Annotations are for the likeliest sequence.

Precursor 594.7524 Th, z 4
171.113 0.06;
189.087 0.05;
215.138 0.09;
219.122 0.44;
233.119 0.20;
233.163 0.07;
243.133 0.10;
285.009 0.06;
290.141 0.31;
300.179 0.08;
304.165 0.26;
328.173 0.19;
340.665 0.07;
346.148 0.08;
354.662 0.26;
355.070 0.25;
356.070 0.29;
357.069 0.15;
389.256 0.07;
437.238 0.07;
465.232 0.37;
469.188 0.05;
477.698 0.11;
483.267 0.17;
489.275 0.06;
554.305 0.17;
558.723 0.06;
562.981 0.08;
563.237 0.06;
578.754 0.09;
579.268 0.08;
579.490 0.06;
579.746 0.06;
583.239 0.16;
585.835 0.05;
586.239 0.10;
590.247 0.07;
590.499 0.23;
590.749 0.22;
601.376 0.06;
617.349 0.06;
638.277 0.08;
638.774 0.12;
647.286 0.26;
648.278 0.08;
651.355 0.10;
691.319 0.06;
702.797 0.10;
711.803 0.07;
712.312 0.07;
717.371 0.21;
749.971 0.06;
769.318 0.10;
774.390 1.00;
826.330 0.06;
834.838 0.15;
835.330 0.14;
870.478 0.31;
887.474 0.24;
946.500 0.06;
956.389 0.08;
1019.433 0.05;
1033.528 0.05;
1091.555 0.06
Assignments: nothing assigned
Sequences that fit: none found
Observed mass: 2374.980 Da

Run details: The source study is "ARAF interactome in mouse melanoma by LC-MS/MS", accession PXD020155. The biological material was derived from Mus musculus. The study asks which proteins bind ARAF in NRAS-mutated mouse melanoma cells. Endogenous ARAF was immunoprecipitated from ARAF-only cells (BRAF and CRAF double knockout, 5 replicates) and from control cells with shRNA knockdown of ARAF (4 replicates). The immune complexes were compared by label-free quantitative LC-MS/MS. The proteins had been digested by trypsin. Instrument used: Q Exactive HF-X. Fragmentation used: HCD.